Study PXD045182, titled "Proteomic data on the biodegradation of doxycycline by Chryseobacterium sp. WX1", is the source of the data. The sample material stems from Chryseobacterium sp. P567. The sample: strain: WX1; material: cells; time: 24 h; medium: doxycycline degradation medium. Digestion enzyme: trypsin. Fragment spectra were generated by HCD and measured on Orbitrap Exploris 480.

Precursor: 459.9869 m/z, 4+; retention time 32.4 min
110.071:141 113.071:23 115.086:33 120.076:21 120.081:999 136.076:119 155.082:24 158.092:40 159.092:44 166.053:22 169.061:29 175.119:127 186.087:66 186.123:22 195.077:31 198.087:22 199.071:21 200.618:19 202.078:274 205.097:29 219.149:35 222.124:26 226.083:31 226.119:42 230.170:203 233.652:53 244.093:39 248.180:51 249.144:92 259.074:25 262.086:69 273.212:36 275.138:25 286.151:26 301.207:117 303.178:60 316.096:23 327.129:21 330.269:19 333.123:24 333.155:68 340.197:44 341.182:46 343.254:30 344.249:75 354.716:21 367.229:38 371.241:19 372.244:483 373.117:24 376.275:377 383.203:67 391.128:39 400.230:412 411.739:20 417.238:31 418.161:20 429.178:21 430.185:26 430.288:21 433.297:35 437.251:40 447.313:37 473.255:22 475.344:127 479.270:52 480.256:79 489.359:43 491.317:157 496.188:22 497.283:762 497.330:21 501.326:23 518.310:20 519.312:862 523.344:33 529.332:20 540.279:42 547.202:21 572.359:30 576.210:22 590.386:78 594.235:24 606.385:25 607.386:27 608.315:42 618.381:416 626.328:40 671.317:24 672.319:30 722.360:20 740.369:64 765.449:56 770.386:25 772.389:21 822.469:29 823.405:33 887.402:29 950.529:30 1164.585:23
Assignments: imm(F) = 120.081 | internal PG = 155.082 | y1-NH3 = 158.092 | y1 = 175.119 | internal GQ = 186.087 | y4 2+ = 200.618 | internal FG = 205.097 | internal NE-H2O = 226.083 | internal PGA = 226.119 | whole tag = 230.170 | internal NE = 244.093 | y5 2+ = 249.144 | internal M[+15.9949]N = 262.086 | a1 = 273.212 | y3-NH3 = 286.151 | b1 = 301.207 | y3 = 303.178 | internal GQM[+15.9949] = 333.123 | internal FGQ = 333.155 | a2 = 344.249 | b2 = 372.244 | internal M[+15.9949]NE-H2O = 373.117 | y4-NH3 = 383.203 | internal M[+15.9949]NE = 391.128 | y4 = 400.230 | y5-NH3 = 480.256 | a3 = 491.317 | y5 = 497.283 | b3 = 519.312 | a4 = 590.386 | y6-H2O = 608.315 | b4 = 618.381 | y6 = 626.328 | y7-H2O = 722.360 | y7 = 740.369 | b5 = 765.449 | b6 = 822.469 | y8-CH4SO = 823.405 | y8 = 887.402 | b7 = 950.529
Peptide matches:
1. [+229.1629]-AAFVFGQM[+15.9949]NEPPGAR | 0.99
Molecular formula: C79[13C]4H126N21[15N]O23S; Calculated monoisotopic mass: 1835.9191 Da; Mass error: -0.4 ppm; Explained intensity: 69%; Cleavages seen: 13 of 14; Measured neutral mass: 1835.918 Da; Stretches of unproven order: G13-A14